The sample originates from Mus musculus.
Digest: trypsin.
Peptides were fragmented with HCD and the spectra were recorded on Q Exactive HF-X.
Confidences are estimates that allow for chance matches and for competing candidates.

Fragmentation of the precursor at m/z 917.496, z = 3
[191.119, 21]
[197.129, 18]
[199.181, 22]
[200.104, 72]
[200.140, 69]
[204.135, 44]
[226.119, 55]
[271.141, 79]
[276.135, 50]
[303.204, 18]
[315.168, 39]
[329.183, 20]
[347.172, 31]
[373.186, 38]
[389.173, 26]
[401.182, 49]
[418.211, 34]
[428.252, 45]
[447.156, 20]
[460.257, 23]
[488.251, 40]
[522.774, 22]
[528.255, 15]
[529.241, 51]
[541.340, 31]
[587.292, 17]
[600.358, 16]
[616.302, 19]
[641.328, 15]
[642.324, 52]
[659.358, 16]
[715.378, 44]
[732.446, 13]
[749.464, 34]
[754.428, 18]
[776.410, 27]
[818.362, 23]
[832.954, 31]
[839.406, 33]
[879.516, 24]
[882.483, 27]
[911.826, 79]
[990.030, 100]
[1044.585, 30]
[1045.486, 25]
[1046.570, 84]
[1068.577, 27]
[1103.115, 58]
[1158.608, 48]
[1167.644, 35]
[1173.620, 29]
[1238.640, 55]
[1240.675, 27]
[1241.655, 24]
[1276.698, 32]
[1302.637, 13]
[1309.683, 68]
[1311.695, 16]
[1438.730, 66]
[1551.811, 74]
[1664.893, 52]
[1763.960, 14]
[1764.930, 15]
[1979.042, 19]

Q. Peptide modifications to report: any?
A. No.

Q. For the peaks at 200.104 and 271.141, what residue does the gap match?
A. The observed gap, 71.037, agrees with the residue mass of alanine (A), 71.037.

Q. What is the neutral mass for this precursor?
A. Evaluating 3 × (m/z − 1.00728) gives 2749.466 Da.

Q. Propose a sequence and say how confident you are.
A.
* QAAFQLISQVILEATEEFRATTVGK - 99%

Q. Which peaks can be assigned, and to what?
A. y2 (204.135), y3 (303.204), y7 (732.446), y8 (879.516), y11 (1238.640), y12 (1309.683), y13 (1438.730), y14 (1551.811), y14++ (776.410), y15 (1664.893), y15++ (832.954), y16 (1763.960), y16++ (882.483), y18 (1979.042), y18++ (990.030), y19++ (1046.570), y20++ (1103.115), y22++ (1240.675), b2 (200.104), b3 (271.141), b4 (418.211), b6 (659.358), b4-NH3 (401.182), b5-H2O (528.255), b5-NH3 (529.241), b6-NH3 (642.324), b7-H2O (754.428), b10-H2O (1068.577), precursor-NH3+++ (911.826), int FQ (276.135), int SQV (315.168), int ISQ (329.183), int AFQ (347.172), int ISQV (428.252), int AFQL (460.257)

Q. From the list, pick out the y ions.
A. y2, y3, y7, y8, y11, y12, y13, y14, y15, y16, y18, y19, y20 and y22.

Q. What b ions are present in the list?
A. b2, b3, b4 and b6.

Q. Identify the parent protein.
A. A-kinase anchor protein 1, mitochondrial (Akap1, O08715), residues 308 to 332.